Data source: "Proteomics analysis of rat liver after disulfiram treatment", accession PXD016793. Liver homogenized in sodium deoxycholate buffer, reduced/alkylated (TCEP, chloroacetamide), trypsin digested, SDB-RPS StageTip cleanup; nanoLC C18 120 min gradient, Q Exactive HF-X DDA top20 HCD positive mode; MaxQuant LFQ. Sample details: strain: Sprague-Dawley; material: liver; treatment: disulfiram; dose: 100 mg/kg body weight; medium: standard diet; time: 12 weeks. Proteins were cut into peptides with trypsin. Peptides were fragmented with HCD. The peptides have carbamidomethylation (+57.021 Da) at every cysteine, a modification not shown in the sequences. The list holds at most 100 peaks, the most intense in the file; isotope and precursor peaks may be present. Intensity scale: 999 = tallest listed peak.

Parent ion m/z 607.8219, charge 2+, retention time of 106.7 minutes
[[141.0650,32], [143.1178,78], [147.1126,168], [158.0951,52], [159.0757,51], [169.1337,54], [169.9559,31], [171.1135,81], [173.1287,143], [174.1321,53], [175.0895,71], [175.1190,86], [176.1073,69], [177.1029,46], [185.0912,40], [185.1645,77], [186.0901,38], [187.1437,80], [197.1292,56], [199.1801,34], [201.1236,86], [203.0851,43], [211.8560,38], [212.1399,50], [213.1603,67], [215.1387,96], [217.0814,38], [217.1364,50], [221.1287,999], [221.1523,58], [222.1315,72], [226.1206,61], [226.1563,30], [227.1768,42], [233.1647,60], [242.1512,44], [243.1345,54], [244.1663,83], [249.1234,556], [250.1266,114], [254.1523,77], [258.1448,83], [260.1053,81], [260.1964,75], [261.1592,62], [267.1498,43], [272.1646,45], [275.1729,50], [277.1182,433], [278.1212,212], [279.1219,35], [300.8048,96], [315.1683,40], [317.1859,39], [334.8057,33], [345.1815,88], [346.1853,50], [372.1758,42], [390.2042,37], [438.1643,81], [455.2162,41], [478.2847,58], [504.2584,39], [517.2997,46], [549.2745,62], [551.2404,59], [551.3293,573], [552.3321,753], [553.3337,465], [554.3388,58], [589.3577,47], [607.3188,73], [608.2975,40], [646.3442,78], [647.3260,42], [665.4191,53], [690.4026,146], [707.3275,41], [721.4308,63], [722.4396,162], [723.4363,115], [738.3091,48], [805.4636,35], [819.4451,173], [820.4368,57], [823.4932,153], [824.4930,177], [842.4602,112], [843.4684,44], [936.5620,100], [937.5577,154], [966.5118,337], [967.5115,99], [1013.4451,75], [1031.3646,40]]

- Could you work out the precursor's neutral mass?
  1213.629 Da = 2 × (m/z − 1.00728).

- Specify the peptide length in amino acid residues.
  Residue count: 10.

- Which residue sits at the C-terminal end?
  K, lysine.

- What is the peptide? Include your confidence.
  TFFETSEILK
Confidence in the match: 99%
Other contenders: none in contention

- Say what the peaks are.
  147.1126 → y1
260.1964 → y2
589.3577 → y5
690.4026 → y6
819.4451 → y7
966.5118 → y8
249.1234 → b2
221.1287 → a2
222.1315 → a2 iso1
250.1266 → b2 iso1
967.5115 → y8 iso1

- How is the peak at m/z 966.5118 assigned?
  Peak at m/z 966.5118, assigned y8: the last 8 residues (FETSEILK), charge 1+.

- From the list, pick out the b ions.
  b2.